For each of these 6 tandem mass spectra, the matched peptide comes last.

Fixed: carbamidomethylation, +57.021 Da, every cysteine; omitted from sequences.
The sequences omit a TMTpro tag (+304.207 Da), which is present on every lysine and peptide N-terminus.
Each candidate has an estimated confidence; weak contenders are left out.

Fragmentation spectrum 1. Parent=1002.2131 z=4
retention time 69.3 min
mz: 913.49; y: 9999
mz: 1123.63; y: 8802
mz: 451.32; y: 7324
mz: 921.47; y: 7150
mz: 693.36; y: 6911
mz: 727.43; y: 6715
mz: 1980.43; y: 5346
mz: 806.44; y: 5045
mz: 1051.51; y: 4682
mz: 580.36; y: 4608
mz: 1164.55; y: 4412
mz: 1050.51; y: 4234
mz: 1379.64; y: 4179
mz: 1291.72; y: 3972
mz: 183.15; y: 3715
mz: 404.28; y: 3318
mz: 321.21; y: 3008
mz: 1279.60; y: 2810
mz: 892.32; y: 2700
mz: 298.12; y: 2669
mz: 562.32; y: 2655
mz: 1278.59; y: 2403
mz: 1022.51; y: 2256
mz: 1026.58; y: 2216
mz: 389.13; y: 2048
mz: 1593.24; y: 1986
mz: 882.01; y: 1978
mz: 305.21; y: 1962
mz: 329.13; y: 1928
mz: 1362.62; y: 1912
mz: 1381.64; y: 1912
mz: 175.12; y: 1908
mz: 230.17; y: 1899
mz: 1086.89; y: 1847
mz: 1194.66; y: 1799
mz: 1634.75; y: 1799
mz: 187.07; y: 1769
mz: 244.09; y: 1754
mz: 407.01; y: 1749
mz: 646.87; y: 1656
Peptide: VCELDENNTPMCVCQDPTSCPAPIGEFEK [0.99]
Modified residues: only the fixed ones
Elemental formula: C155[13C]14H267N39[15N]4O58S5
Error: +0.3 ppm
Fragment annotation:
mz,ion
451.32,y1
580.36,y2
727.43,y3
913.49,y5
1026.58,y6
1123.63,y7
562.32,y7++
1194.66,y8
1291.72,y9
404.28,b1
693.36,b3
806.44,b4
921.47,b5
1050.51,b6
1164.55,b7
1278.59,b8
1379.64,b9
1362.62,b9-NH3
1022.51,a6
187.07,int GE
244.09,int EN
329.13,int CPA
389.13,int PMC
305.21,whole tag
1051.51,b6 iso1
1279.60,b8 iso1

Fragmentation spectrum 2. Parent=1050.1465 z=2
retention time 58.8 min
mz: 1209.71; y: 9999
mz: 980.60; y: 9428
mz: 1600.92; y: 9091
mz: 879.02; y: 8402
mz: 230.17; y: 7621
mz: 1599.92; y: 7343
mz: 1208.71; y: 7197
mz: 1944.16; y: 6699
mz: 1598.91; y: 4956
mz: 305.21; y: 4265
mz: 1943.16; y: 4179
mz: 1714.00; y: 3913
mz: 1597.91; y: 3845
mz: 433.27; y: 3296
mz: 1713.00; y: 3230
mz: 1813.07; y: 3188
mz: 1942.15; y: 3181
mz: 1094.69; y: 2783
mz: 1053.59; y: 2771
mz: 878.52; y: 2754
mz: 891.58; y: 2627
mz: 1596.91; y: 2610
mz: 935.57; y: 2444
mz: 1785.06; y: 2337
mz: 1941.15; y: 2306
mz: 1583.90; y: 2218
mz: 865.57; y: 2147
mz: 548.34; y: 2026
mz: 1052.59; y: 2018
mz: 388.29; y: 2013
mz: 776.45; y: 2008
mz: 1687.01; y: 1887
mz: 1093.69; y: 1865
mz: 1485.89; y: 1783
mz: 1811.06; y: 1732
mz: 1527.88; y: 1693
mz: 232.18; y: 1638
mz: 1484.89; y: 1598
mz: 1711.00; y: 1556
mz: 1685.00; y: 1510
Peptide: QKDIDKDLVI [0.99]
Modified residues: only the fixed ones
Elemental formula: C76[13C]21H166N16[15N]6O27
Error: -1.7 ppm
Fragment annotation:
mz,ion
891.58,y5
433.27,b1
865.57,b2
980.60,b3
1093.69,b4
1208.71,b5
878.52,b7++
305.21,whole tag
1209.71,b5 iso1

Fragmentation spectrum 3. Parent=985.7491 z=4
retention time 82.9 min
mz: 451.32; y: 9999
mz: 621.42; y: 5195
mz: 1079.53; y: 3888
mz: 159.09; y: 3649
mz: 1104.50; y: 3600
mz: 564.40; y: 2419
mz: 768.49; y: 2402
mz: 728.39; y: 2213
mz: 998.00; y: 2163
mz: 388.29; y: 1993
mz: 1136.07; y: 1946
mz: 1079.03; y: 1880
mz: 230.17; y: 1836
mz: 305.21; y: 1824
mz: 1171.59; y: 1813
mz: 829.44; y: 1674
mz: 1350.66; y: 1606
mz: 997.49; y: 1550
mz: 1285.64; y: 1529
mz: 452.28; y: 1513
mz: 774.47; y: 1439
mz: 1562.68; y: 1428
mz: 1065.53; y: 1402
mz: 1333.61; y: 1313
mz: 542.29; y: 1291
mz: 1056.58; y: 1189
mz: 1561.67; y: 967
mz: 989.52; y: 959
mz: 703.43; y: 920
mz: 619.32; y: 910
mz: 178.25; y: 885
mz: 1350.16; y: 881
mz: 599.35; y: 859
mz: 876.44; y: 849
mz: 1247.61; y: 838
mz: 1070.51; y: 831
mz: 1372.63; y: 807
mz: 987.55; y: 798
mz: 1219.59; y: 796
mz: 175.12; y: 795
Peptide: FFETCDLDNDKYIALDEWAGCFGIK [0.99]
Modified residues: only the fixed ones
Elemental formula: C161[13C]21H270N34[15N]6O52S2
Error: -0.2 ppm
Fragment annotation:
mz,ion
451.32,y1
564.40,y2
621.42,y3
768.49,y4
1056.58,y7
452.28,b1
599.35,b2
728.39,b3
829.44,b4
1104.50,b6
1561.67,b10
997.49,b11++
1079.03,b12++
1070.51,b12-NH3++
159.09,imm(W)
305.21,whole tag
998.00,b11++ iso1
1079.53,b12++ iso1
1562.68,b10 iso1

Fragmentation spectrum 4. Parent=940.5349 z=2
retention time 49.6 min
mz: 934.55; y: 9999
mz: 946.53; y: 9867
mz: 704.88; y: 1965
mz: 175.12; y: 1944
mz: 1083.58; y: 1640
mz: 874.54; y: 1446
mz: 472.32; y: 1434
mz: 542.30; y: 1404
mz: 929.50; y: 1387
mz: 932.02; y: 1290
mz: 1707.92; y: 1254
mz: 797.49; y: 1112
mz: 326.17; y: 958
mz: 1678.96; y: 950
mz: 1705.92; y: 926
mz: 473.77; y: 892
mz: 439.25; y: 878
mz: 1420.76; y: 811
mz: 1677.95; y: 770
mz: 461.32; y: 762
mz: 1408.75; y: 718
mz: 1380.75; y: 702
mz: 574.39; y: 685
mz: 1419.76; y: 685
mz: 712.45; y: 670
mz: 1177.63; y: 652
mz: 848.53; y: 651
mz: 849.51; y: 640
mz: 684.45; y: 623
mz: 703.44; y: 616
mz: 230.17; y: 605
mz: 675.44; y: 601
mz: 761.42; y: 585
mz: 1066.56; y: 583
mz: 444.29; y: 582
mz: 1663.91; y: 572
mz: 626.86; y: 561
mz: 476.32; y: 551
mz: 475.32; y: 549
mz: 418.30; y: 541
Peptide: RLEAGDHPVELLAR [0.99]
Modified residues: only the fixed ones
Elemental formula: C76[13C]7H139N23[15N]2O24
Error: -2.5 ppm
Fragment annotation:
mz,ion
175.12,y1
472.32,y4
797.49,y7
934.55,y8
1177.63,y11
1419.76,y13
461.32,b1
703.44,b3
946.53,b6
1083.58,b7
542.30,b7++
1408.75,b10
704.88,b10++
761.42,b11++
929.50,b6-NH3
1066.56,b7-NH3
675.44,a3
1380.75,a10
932.02,parent-NH3++
326.17,int PVE
439.25,int PVEL
1420.76,y13 iso1

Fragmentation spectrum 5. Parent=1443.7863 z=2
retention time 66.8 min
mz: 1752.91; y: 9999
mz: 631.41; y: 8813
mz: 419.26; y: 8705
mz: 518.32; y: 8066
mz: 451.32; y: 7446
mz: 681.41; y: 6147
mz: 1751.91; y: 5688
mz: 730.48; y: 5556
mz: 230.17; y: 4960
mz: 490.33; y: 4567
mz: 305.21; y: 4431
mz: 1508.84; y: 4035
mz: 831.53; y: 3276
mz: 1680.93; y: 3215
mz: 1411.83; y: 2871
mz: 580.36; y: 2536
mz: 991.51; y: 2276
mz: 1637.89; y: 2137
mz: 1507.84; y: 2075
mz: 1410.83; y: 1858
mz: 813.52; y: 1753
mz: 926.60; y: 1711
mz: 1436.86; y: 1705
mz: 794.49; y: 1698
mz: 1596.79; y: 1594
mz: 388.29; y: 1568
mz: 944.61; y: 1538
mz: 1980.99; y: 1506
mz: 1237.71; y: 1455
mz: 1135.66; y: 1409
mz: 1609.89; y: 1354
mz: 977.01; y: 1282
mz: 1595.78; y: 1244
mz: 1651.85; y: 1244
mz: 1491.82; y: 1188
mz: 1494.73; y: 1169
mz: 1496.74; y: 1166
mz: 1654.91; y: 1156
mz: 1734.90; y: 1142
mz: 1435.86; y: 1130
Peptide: NVLVTLYERDEDNNLLTEK [0.99]
Modified residues: only the fixed ones
Elemental formula: C114[13C]14H210N28[15N]4O42
Error: -1.8 ppm
Fragment annotation:
mz,ion
451.32,y1
580.36,y2
681.41,y3
794.49,y4
1135.66,y7
419.26,b1
518.32,b2
631.41,b3
730.48,b4
831.53,b5
944.61,b6
1507.84,b10
1751.91,b12
813.52,b5-H2O
926.60,b6-H2O
1734.90,b12-NH3
490.33,a2
305.21,whole tag
1752.91,b12 iso1

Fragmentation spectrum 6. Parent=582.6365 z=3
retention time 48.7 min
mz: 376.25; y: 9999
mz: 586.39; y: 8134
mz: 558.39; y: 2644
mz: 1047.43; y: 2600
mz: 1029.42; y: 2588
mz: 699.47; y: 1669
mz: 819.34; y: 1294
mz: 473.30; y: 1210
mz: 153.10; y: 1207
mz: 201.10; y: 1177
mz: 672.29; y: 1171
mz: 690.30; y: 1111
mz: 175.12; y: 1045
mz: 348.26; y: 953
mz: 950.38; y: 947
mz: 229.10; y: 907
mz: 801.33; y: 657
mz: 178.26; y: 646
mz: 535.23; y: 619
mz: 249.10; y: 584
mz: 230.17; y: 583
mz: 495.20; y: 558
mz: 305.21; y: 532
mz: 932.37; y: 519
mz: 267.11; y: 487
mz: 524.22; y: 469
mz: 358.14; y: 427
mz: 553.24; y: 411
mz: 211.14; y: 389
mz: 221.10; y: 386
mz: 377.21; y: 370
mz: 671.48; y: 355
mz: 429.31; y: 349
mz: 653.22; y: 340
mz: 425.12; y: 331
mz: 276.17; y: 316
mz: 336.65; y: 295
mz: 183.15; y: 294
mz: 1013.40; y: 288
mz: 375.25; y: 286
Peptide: APLIPMEH[+15.9949]CTTR [0.99]
Modified residues: oxidation on H8
Elemental formula: C68[13C]7H125N19[15N]2O22S2
Error: -2.8 ppm
Fragment annotation:
mz,ion
175.12,y1
276.17,y2
377.21,y3
690.30,y5
819.34,y6
950.38,y7
1047.43,y8
524.22,y8++
376.25,b1
473.30,b2
586.39,b3
699.47,b4
672.29,y5-H2O
336.65,y5-H2O++
801.33,y6-H2O
932.37,y7-H2O
1029.42,y8-H2O
348.26,a1
558.39,a3
671.48,a4
183.15,int PL-CO
201.10,int PM-CO
211.14,int PL
229.10,int PM
358.14,int PME
305.21,whole tag

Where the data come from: In terms of species, the sample is from Homo sapiens. Sample details: strain: IMR-90; material: lung fibroblast culture supernatant (secretome); method: TMT multiplexed, Orbitrap Fusion Lumos; extract: tryptic peptides. Digest: trypsin.